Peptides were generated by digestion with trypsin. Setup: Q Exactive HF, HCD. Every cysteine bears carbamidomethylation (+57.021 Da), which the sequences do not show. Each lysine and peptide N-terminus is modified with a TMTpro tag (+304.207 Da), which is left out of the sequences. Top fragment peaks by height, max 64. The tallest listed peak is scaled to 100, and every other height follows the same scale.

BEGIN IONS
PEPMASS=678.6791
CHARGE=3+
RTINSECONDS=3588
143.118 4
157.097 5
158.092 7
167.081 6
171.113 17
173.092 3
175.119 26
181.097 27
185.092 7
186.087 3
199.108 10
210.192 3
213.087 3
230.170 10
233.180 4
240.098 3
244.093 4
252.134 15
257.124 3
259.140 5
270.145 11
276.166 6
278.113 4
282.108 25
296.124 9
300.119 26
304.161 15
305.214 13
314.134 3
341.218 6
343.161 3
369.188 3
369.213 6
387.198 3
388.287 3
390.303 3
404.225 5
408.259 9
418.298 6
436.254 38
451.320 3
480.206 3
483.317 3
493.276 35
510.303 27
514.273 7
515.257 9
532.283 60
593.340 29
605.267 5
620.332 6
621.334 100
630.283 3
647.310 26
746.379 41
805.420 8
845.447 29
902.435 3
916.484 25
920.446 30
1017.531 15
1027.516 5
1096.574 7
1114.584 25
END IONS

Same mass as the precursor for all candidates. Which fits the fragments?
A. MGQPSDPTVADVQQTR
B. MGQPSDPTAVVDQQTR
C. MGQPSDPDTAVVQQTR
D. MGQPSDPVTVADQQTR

Answer: B

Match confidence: 99%
Assignments:
- 143.12: internal AV-28
- 157.10: internal PS-28
- 158.09: y1-17
- 167.08: internal PS-18
- 171.11: internal AV
- 173.09: internal TA
- 175.12: y1
- 181.10: internal PT-18
- 185.09: internal PS
- 186.09: internal GQ
- 199.11: internal PT
- 213.09: internal DP
- 244.09: internal DQ
- 252.13: internal PTA-18
- 257.12: internal QQ
- 259.14: y2-17
- 270.15: internal PTA
- 276.17: y2
- 282.11: internal PSD-18
- 296.12: internal DPT-18
- 300.12: internal PSD
- 305.21: intact tag
- 314.13: internal DPT
- 343.16: internal VDQ
- 369.21: internal PTAV
- 387.20: y3-17
- 404.23: y3
- 408.26: a1
- 436.25: b1
- 493.28: b2
- 514.27: y4-18
- 515.26: y4-17
- 532.28: y4
- 593.34: a3
- 621.33: b3
- 630.28: y5-17
- 647.31: y5
- 746.38: y6
- 805.42: b5
- 845.45: y7
- 902.44: b6-18
- 916.48: y8
- 920.45: b6
- 1017.53: y9
- 1096.57: y10-18
- 1114.58: y10